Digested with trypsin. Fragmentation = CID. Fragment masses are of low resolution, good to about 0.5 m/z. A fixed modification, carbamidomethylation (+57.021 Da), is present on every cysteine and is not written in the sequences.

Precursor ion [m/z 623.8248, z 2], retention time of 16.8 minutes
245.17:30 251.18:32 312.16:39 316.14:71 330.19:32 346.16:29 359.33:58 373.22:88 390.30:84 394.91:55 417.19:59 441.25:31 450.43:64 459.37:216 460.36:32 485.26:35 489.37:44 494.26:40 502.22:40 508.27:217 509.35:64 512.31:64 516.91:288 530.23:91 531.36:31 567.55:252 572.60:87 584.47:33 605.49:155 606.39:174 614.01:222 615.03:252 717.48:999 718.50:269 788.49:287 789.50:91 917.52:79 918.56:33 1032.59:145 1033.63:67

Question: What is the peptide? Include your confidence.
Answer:
1) LTDEAPMVSKR (99%)

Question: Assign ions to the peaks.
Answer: 390.30 = y3, 489.37 = y4, 717.48 = y6, 359.33 = y6 2+, 788.49 = y7, 394.91 = y7 2+, 917.52 = y8, 1032.59 = y9, 516.91 = y9 2+, 567.55 = y10 2+, 330.19 = b3, 530.23 = b5, 373.22 = y3-NH3, 312.16 = b3-H2O, 441.25 = b4-H2O, 512.31 = b5-H2O, 502.22 = a5, 459.37 = b4 or y8 2+, 615.03 = precursor-H2O 2+, 531.36 = b5 isotope, 718.50 = y6 isotope, 789.50 = y7 isotope, 918.56 = y8 isotope, 1033.63 = y9 isotope

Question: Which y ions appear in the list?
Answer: y3, y4, y6, y7, y8, y9 and y10.